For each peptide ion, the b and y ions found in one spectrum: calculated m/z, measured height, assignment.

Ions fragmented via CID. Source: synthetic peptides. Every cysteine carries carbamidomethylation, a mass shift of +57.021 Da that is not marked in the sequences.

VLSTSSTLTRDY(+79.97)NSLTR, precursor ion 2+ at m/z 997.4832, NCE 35
476.283 2 y4
710.335 2 y11(2+)
753.851 6 y12(2+)
797.367 5 y13(2+)
833.355 15 y6
847.891 5 y14(2+)
890.483 1 b9
891.407 12 y15(2+)
948.382 100 y7
1046.584 4 b10
1161.611 16 b11
1205.531 2 y9
1518.684 1 b13

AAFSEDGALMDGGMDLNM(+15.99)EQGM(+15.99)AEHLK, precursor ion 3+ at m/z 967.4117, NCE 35
290.150 2 b3
377.182 2 b4
397.256 3 y3
401.200 1 y7(2+)
465.229 1 y8(2+)
506.225 3 b5
526.298 3 y4
529.750 3 y9(2+)
597.336 4 y5
603.268 7 y10(2+)
621.251 7 b6
660.290 9 y11(2+)
678.273 3 b7
716.832 6 y12(2+)
744.371 2 y6
749.310 12 b8
774.345 7 y13(2+)
801.392 5 y7
839.865 9 y14(2+)
862.394 21 b9
868.376 11 y15(2+)
896.887 41 y16(2+)
929.451 12 y8
954.400 41 y17(2+)
993.435 9 b10
1019.920 99 y18(2+)
1058.494 3 y9
1076.463 100 y19(2+)
1108.462 11 b11
1111.981 26 y20(2+)
1140.492 74 y21(2+)
1165.483 7 b12
1198.005 89 y22(2+)
1205.529 4 y10
1222.505 4 b13
1262.527 36 y23(2+)
1306.043 58 y24(2+)
1319.572 4 y11
1321.019 6 b25(2+)
1353.545 2 b14
1377.561 10 b26(2+)
1379.577 8 y25(2+)
1415.095 3 y26(2+)
1432.656 3 y12

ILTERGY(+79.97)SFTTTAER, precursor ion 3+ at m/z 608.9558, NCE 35
227.175 7 b2
289.151 2 y5(2+)
304.162 3 y2
339.674 3 y6(2+)
375.199 13 y3
413.209 3 y7(2+)
457.266 7 b4
476.246 20 y4
500.729 4 b8(2+)
574.263 9 b9(2+)
577.294 34 y5
578.240 9 y9(2+)
624.787 6 b10(2+)
675.310 3 b11(2+)
678.342 23 y6
684.801 2 y11(2+)
725.834 3 b12(2+)
749.322 3 y12(2+)
761.353 1 b13(2+)
799.846 100 y13(2+)
825.410 5 y7
825.874 3 b14(2+)
856.388 9 y14(2+)
912.442 6 y8
913.418 6 b7
1000.450 4 b8
1147.518 4 b9

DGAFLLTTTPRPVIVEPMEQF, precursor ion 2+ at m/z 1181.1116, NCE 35
391.161 2 b4
423.187 2 y3
504.245 7 b5
554.228 2 y4
587.317 4 b11(2+)
617.329 11 b6
651.281 70 y5
672.853 2 y11(2+)
718.377 10 b7
771.903 2 y13(2+)
780.323 20 y6
791.454 2 b15(2+)
819.425 6 b8
872.951 1 y15(2+)
879.392 7 y7
904.501 4 b17(2+)
920.472 8 b9
929.493 4 y16(2+)
970.021 1 b18(2+)
986.035 3 y17(2+)
992.476 9 y8
1017.525 2 b10
1034.543 7 b19(2+)
1059.569 2 y18(2+)
1091.544 2 y9
1095.087 2 y19(2+)
1098.572 31 b20(2+)
1123.598 4 y20(2+)
1173.626 2 b11
1188.597 2 y10
1344.698 3 y11
1369.747 15 b13
1441.751 100 y12
1482.832 21 b14
1542.798 38 y13
1581.900 41 b15
1643.846 17 y14
1710.943 65 b16
1744.894 22 y15
1857.978 6 y16
1939.036 3 b18

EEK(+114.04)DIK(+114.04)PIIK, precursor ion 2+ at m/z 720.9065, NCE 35
259.092 2 b2
260.197 44 y2
356.739 18 y5(2+)
365.174 2 b5(2+)
373.281 3 y3
413.281 9 y6(2+)
470.334 15 y4
470.795 9 y7(2+)
486.243 9 b6(2+)
501.230 14 b3
534.770 32 b7(2+)
591.312 24 b8(2+)
616.257 100 b4
647.854 21 b9(2+)
656.385 81 y9(2+)
712.472 91 y5
729.341 11 b5
825.556 31 y6
940.583 7 y7
971.479 6 b6
1068.532 16 b7
1181.616 39 b8
1182.720 17 y8
1294.700 51 b9
1311.763 5 y9

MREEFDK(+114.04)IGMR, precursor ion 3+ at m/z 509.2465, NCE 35
175.119 5 y1
238.636 2 y4(2+)
288.149 6 b2
306.159 6 y2
359.705 27 y5(2+)
363.181 100 y3
404.668 3 b6(2+)
417.191 13 b3
476.265 58 y4
490.753 59 y7(2+)
525.737 22 b7(2+)
546.234 19 b4
555.274 1 y8(2+)
582.279 40 b8(2+)
610.790 6 b9(2+)
619.795 4 y9(2+)
676.310 5 b10(2+)
693.302 18 b5
697.846 4 y10(2+)
718.403 5 y5
808.329 20 b6
833.430 2 y6
1050.467 3 b7

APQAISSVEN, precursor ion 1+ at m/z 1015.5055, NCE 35
297.156 15 b3
368.193 18 b4
448.204 4 y4
481.277 53 b5
535.236 8 y5
568.309 18 b6
648.320 11 y6
655.341 17 b7
719.357 15 y7
754.409 67 b8
847.416 35 y8
883.452 100 b9
944.468 4 y9

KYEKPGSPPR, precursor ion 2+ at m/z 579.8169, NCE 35
175.119 2 y1
292.166 5 b2
369.224 14 y3
421.208 13 b3
434.238 2 y8(2+)
456.257 3 y4
492.761 2 b9(2+)
513.278 13 y5
515.769 53 y9(2+)
549.303 31 b4
610.331 100 y6
646.356 18 b5
738.426 20 y7
790.409 6 b7
867.468 21 y8
984.515 1 b9
1030.532 12 y9

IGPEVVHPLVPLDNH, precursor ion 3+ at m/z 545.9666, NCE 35
270.120 7 y2
298.145 7 y5(2+)
452.748 10 y8(2+)
471.774 7 b9(2+)
496.277 7 b5
498.231 3 y4
521.277 14 y9(2+)
570.812 7 y10(2+)
595.283 28 y5
620.346 14 y11(2+)
683.890 7 b13(2+)
684.867 7 y12(2+)
694.352 7 y6
732.404 10 b7
733.394 62 y13(2+)
761.904 100 y14(2+)
904.489 3 y8
1041.548 7 y9

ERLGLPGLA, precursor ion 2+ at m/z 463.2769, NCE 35
203.139 2 y2
286.151 2 b2
333.700 2 b6(2+)
357.213 43 y4
362.211 2 b7(2+)
398.756 2 y8(2+)
418.753 100 b8(2+)
569.341 39 b5
640.403 2 y7
723.415 4 b7
836.499 2 b8

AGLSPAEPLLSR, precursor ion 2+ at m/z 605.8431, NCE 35
242.150 3 b3
262.151 4 y2
329.182 19 b4
375.235 2 y3
426.235 2 b5
441.756 42 y8(2+)
485.272 48 y9(2+)
488.319 1 y4
497.272 3 b6
541.814 4 y10(2+)
570.325 2 y11(2+)
585.372 31 y5
626.314 10 b7
714.414 9 y6
785.452 7 y7
836.451 1 b9
882.504 100 y8
949.535 4 b10
969.536 35 y9

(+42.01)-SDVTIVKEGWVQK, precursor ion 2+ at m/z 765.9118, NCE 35
275.171 4 y2
344.145 15 b3
374.240 10 y3
437.743 2 y7(2+)
445.193 28 b4
487.277 4 y8(2+)
543.819 11 y9(2+)
558.277 18 b5
560.319 10 y4
594.343 30 y10(2+)
617.341 37 y5
643.877 49 y11(2+)
657.345 16 b6
692.859 2 b12(2+)
701.390 10 y12(2+)
746.383 58 y6
785.440 1 b7
874.478 87 y7
914.483 18 b8
971.504 5 b9
973.547 100 y8
1086.631 32 y9
1157.584 1 b10
1187.678 36 y10
1256.652 2 b11
1384.711 5 b12